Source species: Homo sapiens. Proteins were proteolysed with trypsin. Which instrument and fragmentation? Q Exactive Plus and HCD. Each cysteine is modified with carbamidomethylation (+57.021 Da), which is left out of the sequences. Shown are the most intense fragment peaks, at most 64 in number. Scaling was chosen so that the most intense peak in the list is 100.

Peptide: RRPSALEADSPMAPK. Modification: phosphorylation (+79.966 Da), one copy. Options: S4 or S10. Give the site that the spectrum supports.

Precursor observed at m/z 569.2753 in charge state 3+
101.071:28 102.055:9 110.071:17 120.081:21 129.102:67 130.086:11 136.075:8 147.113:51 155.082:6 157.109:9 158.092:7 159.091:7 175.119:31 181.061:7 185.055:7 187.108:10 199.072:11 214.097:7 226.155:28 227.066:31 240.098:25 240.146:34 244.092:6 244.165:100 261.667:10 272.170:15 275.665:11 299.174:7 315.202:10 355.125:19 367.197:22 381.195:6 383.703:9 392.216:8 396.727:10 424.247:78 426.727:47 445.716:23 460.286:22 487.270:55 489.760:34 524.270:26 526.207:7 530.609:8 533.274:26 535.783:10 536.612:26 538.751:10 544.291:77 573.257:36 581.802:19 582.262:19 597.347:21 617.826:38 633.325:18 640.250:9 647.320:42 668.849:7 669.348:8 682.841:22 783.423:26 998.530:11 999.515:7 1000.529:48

Modification site S4, peptide RRPS[+79.9663]ALEADSPMAPK. With the modification on S4 there is a fit to b6++ at 381.195, b7++ at 445.716 and b9++ at 538.751; with it on S10 there is not.

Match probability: 99%
Peak identities:
* 147.113 = y1
* 244.165 = y2
* 315.202 = y3
* 157.109 = b2++
* 381.195 = b6++
* 445.716 = b7++
* 538.751 = b9++
* 582.262 = b10++
* 129.102 = y1-H2O
* 130.086 = y1-NH3
* 226.155 = y2-H2O
* 240.146 = b4-H3PO4++
* 275.665 = b5-H3PO4++
* 396.727 = b7-H3PO4++
* 489.760 = b9-H3PO4++
* 533.274 = b10-H3PO4++
* 573.257 = b10-H2O++
* 581.802 = b11-H3PO4++
* 647.320 = b12-H3PO4++
* 682.841 = b13-H3PO4++
* 536.612 = prec-H3PO4+++
* 102.055 = Imm-E